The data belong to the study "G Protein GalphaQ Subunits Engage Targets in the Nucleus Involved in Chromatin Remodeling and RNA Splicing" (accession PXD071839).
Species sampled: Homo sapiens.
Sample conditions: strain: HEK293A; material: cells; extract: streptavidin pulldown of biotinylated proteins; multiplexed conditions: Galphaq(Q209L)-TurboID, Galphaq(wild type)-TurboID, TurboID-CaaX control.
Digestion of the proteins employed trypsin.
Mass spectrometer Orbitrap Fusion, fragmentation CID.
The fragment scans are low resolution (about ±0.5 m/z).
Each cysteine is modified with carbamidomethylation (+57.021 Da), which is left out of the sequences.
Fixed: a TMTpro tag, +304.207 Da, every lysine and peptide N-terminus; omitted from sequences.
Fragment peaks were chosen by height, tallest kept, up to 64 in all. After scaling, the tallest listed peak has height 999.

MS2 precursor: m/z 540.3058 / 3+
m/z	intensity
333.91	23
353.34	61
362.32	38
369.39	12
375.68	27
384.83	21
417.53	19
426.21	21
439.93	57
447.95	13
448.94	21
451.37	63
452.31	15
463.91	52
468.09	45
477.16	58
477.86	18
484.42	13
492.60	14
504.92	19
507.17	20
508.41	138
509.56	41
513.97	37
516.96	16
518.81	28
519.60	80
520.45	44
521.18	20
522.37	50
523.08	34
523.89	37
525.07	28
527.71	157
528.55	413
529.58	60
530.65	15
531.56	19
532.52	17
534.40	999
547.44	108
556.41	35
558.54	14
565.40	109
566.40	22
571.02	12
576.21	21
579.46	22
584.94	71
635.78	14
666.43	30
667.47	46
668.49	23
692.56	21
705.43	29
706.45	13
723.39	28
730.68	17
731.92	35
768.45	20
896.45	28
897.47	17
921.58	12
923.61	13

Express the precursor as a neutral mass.
A neutral mass of 1617.896 Da follows from (m/z − 1.00728) × 3.

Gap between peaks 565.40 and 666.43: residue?
They sit 101.03 apart, and that matches threonine (T) (residue mass 101.05).

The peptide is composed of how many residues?
The peptide is 10 residues long.

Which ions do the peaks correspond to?
p-H2O(3+) (534.40) | b7(2+) (527.71) | y2 (508.41) | y3 (565.40) | b8-H2O(2+) or y3-H2O (547.44) | y1 (451.37) | b3 (667.47) | y2 13C (509.56) | y5(2+) (362.32) | y4 (666.43) | y5 (723.39) | b5 (896.45) | b3 13C (668.49) | y3 13C (566.40) | b5 13C (897.47) | y1 13C (452.31)

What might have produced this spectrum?
YAQTQGTGGK [0.99]

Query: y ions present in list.
y1, y2, y3, y4 and y5.